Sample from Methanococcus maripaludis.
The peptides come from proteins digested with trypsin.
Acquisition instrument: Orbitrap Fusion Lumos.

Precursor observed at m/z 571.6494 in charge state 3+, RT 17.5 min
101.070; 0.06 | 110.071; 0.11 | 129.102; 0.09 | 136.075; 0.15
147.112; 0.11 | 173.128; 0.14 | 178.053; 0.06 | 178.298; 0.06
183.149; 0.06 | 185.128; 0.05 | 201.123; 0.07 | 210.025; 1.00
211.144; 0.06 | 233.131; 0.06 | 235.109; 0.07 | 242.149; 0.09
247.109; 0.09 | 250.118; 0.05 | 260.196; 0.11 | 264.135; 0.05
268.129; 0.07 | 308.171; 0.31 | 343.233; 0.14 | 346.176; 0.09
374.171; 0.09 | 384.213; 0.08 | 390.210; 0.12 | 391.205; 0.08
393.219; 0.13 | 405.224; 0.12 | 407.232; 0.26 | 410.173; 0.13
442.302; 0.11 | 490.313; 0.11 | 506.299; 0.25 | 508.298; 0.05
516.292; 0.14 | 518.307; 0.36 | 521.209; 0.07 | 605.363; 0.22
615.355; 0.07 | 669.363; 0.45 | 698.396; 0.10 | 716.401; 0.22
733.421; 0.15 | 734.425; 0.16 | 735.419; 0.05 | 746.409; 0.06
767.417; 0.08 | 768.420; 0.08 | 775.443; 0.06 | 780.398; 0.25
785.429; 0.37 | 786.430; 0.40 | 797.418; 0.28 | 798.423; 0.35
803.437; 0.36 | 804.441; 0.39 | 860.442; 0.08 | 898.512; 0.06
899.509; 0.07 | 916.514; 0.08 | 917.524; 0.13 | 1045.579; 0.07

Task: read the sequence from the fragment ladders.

The 3+ precursor at m/z 571.6494 corresponds to a neutral mass of 1711.926 Da.

y ions, from the C-terminus, starting at water plus a proton (19.018):
y1 147.112: +128.094 = K
y2 260.196: +113.084 = L/I
y3 407.232: +147.036 = M(+15.99)
y4 506.299: +99.067 = V
y5 669.363: +163.064 = Y
y6 797.418: +128.055 = Q
The whole peptide (MH+) lies 915.52 above the last y ion, matching an unresolved gap

We read the b series from the N-terminus, starting from a proton (1.007):
b(n) 308.171: +307.164 = an unresolved gap
b(n) 405.224: +97.053 = P
b(n) 518.307: +113.083 = L/I
b(n) 615.355: +97.048 = P
b(n) 716.401: +101.046 = T
b(n) 803.437: +87.036 = S
b(n) 916.514: +113.077 = L/I

Sequence with mass gaps: [gap 307.164]PLPTSLQYVM[+15.9949]LK. Leu and Ile weigh the same, so both are written L.

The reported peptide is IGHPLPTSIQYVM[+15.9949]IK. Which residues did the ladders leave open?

- IGH: calculated 307.164, observed 307.164
Peptide mass: 1711.933 Da (calculated).

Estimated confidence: 0.99
Peak annotations: 669.36 -> y5 | 785.43 -> b8-H2O | 518.31 -> b5 | 803.44 -> b8 | 308.17 -> b3 | 797.42 -> y6 | 407.23 -> y3 | 506.30 -> y4 | 780.40 -> y6-NH3 | 605.36 -> y5-CH4SO | 716.40 -> b7 | 733.42 -> y6-CH4SO | 136.08 -> imm. Y | 173.13 -> int(SI-CO) | 343.23 -> y3-CH4SO | 410.17 -> int(YVM[+15.9949]) | 393.22 -> b8-H2O^2 | 405.22 -> b4 | 390.21 -> y3-NH3 | 490.31 -> a5 | 110.07 -> imm. H | 147.11 -> y1 | 442.30 -> y4-CH4SO | 260.20 -> y2 | 698.40 -> b7-H2O | 247.11 -> int(VM[+15.9949]) | 242.15 -> int(IQ) | 129.10 -> y1-H2O | 916.51 -> b9 | 615.36 -> b6 | 201.12 -> int(SI) | 775.44 -> a8 | 101.07 -> imm. Q | 211.14 -> int(PL) | 183.15 -> int(PL-CO) | 898.51 -> b9-H2O